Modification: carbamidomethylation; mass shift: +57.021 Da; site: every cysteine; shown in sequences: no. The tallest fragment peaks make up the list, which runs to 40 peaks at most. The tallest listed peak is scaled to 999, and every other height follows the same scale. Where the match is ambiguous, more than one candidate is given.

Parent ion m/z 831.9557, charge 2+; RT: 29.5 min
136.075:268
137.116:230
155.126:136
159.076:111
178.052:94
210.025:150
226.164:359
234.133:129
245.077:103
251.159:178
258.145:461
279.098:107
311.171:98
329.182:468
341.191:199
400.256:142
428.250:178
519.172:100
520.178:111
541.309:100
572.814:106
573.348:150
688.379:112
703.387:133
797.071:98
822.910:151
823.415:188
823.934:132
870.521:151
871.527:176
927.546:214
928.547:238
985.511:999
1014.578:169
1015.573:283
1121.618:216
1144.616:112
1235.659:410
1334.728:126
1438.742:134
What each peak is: y1 +K[+8.0142] = 155.126, y2 +A = 226.164, y3 +D = 341.191, y5 +TV = 541.309, y6 +F = 688.379, y9 +PAE = 985.511, y10 +K[+8.0142] = 1121.618, y11 +N = 1235.659, y12 +V = 1334.728, y13(2+) +A = 703.387, b2 +TG = 159.076, b3 +V = 258.145, b4 +A = 329.182, b5 +V = 428.250, y1-18 = 137.116, b4-18 = 311.171, a5 = 400.256, internal NK[+8.0142] = 251.159
Proposed peptide: TGVAVNK[+8.0142]PAEFTVDAK[+8.0142] (99%)
Mods: a heavy SILAC label on K7 and a heavy SILAC label on K16
Elemental formula: C61[13C]12H119N15[15N]4O24
Monoisotopic mass: 1661.8959 Da
Intensity explained: 58%
Backbone bonds with an ion: 11 of 15
Protein's organism: Homo sapiens

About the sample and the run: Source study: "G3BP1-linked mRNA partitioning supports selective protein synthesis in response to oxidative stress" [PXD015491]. The sample was obtained from Homo sapiens. Conditions of this sample: strain: PC-3; material: cells; extract: streptavidin pull-down of APEX-biotinylated proteins; silac mix: light empty-vector APEX control and heavy APEX-G3BP1. Protease used: trypsin. Spectra were acquired by HCD fragmentation; the instrument was Orbitrap Fusion Lumos.